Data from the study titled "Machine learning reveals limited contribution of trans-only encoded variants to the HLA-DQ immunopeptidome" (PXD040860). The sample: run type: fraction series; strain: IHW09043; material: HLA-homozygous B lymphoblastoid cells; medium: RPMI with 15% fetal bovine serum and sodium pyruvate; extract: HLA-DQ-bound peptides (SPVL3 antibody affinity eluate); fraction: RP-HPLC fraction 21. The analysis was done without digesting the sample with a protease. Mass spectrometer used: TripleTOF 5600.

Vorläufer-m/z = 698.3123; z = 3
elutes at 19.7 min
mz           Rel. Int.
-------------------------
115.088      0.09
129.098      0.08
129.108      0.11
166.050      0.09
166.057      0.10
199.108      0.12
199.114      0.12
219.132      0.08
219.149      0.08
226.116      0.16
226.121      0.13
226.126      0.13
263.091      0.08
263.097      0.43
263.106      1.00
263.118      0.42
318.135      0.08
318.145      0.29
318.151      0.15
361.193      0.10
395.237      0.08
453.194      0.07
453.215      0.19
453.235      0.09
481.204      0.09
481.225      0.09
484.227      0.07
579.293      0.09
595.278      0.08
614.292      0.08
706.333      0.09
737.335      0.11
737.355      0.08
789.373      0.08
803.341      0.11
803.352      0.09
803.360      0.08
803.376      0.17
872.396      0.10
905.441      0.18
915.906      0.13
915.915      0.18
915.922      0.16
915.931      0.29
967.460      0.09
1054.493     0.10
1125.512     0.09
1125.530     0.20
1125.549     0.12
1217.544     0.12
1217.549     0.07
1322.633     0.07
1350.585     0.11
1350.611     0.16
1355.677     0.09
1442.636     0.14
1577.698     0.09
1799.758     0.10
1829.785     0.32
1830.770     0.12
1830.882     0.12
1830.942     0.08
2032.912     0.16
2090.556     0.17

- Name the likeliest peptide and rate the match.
  YPGYPQPGYGHPAGYPQPM(ox) (confidence 99%)

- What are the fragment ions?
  {"y1": 166.050, "y2": 263.106, "b3": 318.145, "b4": 481.204, "b6": 706.333, "b7": 803.376, "b11": 1217.544, "b14": 1442.636, "b15^2+": 803.360, "b17^2+": 915.915, "y2-CH4SO": 199.108, "a4": 453.215, "internal PAG": 226.121, "internal PAGYPQ": 614.292}